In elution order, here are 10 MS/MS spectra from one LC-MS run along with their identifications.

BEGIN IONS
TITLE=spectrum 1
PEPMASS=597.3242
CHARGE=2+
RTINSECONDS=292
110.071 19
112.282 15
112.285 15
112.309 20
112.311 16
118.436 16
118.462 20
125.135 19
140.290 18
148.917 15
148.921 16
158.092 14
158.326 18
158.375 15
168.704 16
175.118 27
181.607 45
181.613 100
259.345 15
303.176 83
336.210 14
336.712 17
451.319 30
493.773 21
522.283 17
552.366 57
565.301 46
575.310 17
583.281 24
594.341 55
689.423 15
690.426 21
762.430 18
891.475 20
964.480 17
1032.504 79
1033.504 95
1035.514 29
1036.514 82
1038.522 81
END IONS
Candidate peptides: {"(tmtpro)-STTPAEQR": 0.95}
Modified residues: a TMTpro tag on the N-terminus
Formula: C43[13C]7H85N13[15N]2O18
What each peak is:
- y1, 175.118
- y2, 303.176
- b3, 594.341
- b5, 762.430
- b6, 891.475
- y1-NH3, 158.092
- y5-NH3, 583.281

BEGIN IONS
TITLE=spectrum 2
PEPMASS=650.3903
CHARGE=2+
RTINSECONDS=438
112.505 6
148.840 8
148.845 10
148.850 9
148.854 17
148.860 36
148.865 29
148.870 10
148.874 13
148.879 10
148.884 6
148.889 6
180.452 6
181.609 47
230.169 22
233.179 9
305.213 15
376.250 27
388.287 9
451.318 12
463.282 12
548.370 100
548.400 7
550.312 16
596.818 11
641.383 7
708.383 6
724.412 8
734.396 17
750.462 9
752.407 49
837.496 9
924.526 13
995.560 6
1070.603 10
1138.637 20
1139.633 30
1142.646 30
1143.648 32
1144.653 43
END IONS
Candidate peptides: {"(tmtpro)-ASSTTPK(tmtpro)": 0.99}
Modified residues: a TMTpro tag on the N-terminus and a TMTpro tag on K7
Formula: C44[13C]14H100N10[15N]4O18
What each peak is:
- y1, 451.318
- y2, 548.370
- y4, 750.462
- y5, 837.496
- y6, 924.526
- b1, 376.250
- b2, 463.282
- b3, 550.312
- b5, 752.407
- b5-H2O, 734.396
- a5, 724.412
- precursor-H2O++, 641.383
- tag ion, 305.213

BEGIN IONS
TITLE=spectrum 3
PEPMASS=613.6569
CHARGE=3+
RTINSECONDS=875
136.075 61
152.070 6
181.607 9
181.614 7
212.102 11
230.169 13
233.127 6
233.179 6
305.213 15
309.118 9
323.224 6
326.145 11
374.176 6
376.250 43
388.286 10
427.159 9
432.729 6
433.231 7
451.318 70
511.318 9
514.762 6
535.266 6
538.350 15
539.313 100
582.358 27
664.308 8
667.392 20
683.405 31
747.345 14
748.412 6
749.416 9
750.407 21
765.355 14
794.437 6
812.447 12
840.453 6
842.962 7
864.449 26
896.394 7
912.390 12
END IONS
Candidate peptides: {"(tmtpro)-AYPNNYETMK(tmtpro)": 0.99}
Modified residues: a TMTpro tag on the N-terminus and a TMTpro tag on K10
Formula: C70[13C]14H129N15[15N]4O24S
What each peak is:
- y1, 451.318
- y2, 582.358
- y3, 683.405
- y4, 812.447
- b1, 376.250
- b2, 539.313
- b4, 750.407
- b5, 864.449
- y4-H2O, 794.437
- a2, 511.318
- internal PN, 212.102
- internal PNN, 326.145
- immonium Y, 136.075
- tag ion, 305.213

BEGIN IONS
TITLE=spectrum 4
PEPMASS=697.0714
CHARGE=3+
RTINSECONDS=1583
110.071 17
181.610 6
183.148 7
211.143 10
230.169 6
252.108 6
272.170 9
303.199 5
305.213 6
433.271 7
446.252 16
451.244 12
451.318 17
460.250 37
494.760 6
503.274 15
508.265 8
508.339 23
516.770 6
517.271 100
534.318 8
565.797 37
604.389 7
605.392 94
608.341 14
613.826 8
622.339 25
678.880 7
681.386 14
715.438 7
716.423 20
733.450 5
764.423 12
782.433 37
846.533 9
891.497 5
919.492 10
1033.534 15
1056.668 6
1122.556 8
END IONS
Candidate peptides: {"(tmtpro)-QTFTHNPLLQPGK(tmtpro)": 0.99}
Modified residues: a TMTpro tag on the N-terminus and a TMTpro tag on K13
Formula: C83[13C]14H155N21[15N]4O25
What each peak is:
- y1, 451.318
- y2, 508.339
- y3, 605.392
- y3++, 303.199
- y4, 733.450
- y5, 846.533
- y7, 1056.668
- b1, 433.271
- b2, 534.318
- b3, 681.386
- b4, 782.433
- b5, 919.492
- b5++, 460.250
- b6, 1033.534
- b6++, 517.271
- b7++, 565.797
- b8++, 622.339
- b9++, 678.880
- y4-H2O, 715.438
- y4-NH3, 716.423
- b4-H2O, 764.423
- b5-H2O++, 451.244
- b6-H2O++, 508.265
- b8-NH3++, 613.826
- a5, 891.497
- internal PL-CO, 183.148
- internal PL, 211.143
- internal HN, 252.108
- immonium H, 110.071
- tag ion, 305.213

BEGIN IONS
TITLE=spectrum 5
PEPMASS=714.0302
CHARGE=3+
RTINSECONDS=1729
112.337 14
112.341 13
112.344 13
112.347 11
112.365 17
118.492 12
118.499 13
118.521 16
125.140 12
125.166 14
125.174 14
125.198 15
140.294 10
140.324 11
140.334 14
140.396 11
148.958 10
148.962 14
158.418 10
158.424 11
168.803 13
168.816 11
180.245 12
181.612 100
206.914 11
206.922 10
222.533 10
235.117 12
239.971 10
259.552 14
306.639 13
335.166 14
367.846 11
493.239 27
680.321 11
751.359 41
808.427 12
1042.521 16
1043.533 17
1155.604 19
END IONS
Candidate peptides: {"(tmtpro)-EDMAPHIYAVAQTAYR": 0.90}
Modified residues: a TMTpro tag on the N-terminus
Formula: C89[13C]7H147N23[15N]2O28S
What each peak is:
- y7, 808.427
- y9, 1042.521
- y10, 1155.604
- b3, 680.321
- b4, 751.359
- b6++, 493.239
- y9 isotope, 1043.533

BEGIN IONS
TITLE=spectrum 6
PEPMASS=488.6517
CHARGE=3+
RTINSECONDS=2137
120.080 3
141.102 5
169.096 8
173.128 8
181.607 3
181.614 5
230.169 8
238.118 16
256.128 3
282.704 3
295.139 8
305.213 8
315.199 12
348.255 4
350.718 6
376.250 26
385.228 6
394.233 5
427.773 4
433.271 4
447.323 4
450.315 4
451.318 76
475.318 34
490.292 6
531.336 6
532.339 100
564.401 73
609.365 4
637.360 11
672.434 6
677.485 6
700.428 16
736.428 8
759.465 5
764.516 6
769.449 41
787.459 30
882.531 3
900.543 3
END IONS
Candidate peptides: {"(tmtpro)-AVGPASILK(tmtpro)": 0.99}
Modified residues: a TMTpro tag on the N-terminus and a TMTpro tag on K9
Formula: C55[13C]14H120N12[15N]4O17
What each peak is:
- y1, 451.318
- y2, 564.401
- y2++, 282.704
- y3, 677.485
- y4, 764.516
- b1, 376.250
- b2, 475.318
- b3, 532.339
- b5, 700.428
- b6, 787.459
- b7, 900.543
- b6-H2O, 769.449
- b7-H2O, 882.531
- a1, 348.255
- a2, 447.323
- a5, 672.434
- a6, 759.465
- internal PA-CO, 141.102
- internal PA, 169.096
- internal PAS-H2O, 238.118
- internal PAS, 256.128
- tag ion, 305.213

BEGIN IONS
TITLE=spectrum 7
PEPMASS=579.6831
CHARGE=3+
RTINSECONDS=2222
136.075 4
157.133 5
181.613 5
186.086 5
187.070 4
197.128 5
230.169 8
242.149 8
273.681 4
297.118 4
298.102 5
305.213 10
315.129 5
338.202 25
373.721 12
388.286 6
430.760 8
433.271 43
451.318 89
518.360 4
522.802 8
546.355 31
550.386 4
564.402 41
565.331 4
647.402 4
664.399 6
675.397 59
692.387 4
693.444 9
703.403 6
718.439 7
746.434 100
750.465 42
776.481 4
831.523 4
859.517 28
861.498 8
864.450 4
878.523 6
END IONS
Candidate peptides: {"(tmtpro)-QIEALQGELK(tmtpro)": 0.99}
Modified residues: a TMTpro tag on the N-terminus and a TMTpro tag on K10
Formula: C65[13C]14H135N15[15N]4O23
What each peak is:
- y1, 451.318
- y2, 564.402
- y3, 693.444
- y4, 750.465
- y5, 878.523
- b1, 433.271
- b2, 546.355
- b3, 675.397
- b4, 746.434
- b5, 859.517
- y5-NH3, 861.498
- y5-H2O++, 430.760
- a2, 518.360
- a3, 647.402
- a4, 718.439
- a5, 831.523
- internal QG, 186.086
- internal GE, 187.070
- internal LQ, 242.149
- internal QGE-H2O, 297.118
- internal QGE, 315.129
- tag ion, 305.213

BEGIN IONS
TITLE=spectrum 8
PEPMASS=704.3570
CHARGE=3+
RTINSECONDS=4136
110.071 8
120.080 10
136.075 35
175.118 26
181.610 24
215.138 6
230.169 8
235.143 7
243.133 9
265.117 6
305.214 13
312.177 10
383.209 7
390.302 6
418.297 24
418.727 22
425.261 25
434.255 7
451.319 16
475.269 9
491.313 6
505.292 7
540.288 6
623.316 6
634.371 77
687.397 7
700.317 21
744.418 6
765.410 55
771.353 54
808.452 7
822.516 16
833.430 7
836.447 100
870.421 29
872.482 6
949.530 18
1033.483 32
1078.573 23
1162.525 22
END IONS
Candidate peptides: {"(tmtpro)-ITDMALEYVAC(cam)DLHR": 0.99}
Modified residues: a TMTpro tag on the N-terminus and carbamidomethylation on C11
Formula: C85[13C]7H148N22[15N]2O28S2
What each peak is:
- y1, 175.118
- y2, 312.177
- y3, 425.261
- y4, 540.288
- y5, 700.317
- y6, 771.353
- y7, 870.421
- y8, 1033.483
- y9, 1162.525
- b1, 418.297
- b3, 634.371
- b4, 765.410
- b5, 836.447
- b6, 949.530
- b7, 1078.573
- a1, 390.302
- a5, 808.452
- internal LE-CO, 215.138
- internal LE, 243.133
- immonium H, 110.071
- immonium Y, 136.075
- tag ion, 305.214

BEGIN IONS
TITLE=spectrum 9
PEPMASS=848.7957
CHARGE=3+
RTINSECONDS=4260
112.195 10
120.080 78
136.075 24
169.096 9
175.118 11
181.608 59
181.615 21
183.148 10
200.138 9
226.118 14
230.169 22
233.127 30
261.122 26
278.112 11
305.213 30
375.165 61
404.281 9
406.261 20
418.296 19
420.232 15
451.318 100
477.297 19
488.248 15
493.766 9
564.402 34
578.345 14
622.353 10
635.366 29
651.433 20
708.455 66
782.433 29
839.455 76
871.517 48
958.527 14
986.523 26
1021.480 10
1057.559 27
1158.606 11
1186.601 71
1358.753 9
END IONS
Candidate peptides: {"(tmtpro)-TATGFGFAEPYNLYGSLK(tmtpro)": 0.90}
Modified residues: a TMTpro tag on the N-terminus and a TMTpro tag on K18
Formula: C107[13C]14H180N22[15N]4O33
What each peak is:
- y1, 451.318
- y2, 564.402
- y3, 651.433
- y4, 708.455
- y5, 871.517
- y9, 1358.753
- b1, 406.261
- b2, 477.297
- b3, 578.345
- b4, 635.366
- b5, 782.433
- b6, 839.455
- b7, 986.523
- b8, 1057.559
- b9, 1186.601
- y8-H2O++, 622.353
- a7, 958.527
- a9, 1158.606
- internal PY-CO, 233.127
- internal PY, 261.122
- internal YN, 278.112
- internal PYN, 375.165
- internal PYNL, 488.248
- immonium F, 120.080
- immonium Y, 136.075
- tag ion, 305.213

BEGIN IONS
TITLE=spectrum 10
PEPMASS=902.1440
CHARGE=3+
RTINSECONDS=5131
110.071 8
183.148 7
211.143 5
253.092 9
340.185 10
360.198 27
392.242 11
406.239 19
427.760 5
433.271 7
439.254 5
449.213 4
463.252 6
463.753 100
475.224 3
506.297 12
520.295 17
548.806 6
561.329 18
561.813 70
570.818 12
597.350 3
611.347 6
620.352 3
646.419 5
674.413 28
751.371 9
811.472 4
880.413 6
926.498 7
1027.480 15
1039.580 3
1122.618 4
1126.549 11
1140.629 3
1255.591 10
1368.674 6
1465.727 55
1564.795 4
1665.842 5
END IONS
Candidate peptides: {"(tmtpro)-QQLHDITVPLEVFEYIDQGR": 0.99}
Modified residues: a TMTpro tag on the N-terminus
Formula: C116[13C]7H191N29[15N]2O37
What each peak is:
- y3, 360.198
- y4, 475.224
- y6, 751.371
- y7, 880.413
- y8, 1027.480
- y9, 1126.549
- y10, 1255.591
- y11, 1368.674
- y12, 1465.727
- y13, 1564.795
- y14, 1665.842
- b1, 433.271
- b2, 561.329
- b3, 674.413
- b4, 811.472
- b4++, 406.239
- b5, 926.498
- b5++, 463.753
- b6, 1039.580
- b6++, 520.295
- b7, 1140.629
- b7++, 570.818
- b8++, 620.352
- b7-H2O, 1122.618
- b7-H2O++, 561.813
- b8-H2O++, 611.347
- a3, 646.419
- internal PL-CO, 183.148
- internal PL, 211.143
- internal HD, 253.092
- internal PLE, 340.185
- internal VPLE, 439.254
- immonium H, 110.071

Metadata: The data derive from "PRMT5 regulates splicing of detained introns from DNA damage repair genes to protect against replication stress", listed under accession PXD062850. Sample from Homo sapiens. Sample conditions: material: Merkel cell carcinoma cells. Enzymatic digestion was performed using trypsin. Note that the data were acquired on Orbitrap Eclipse with HCD fragmentation.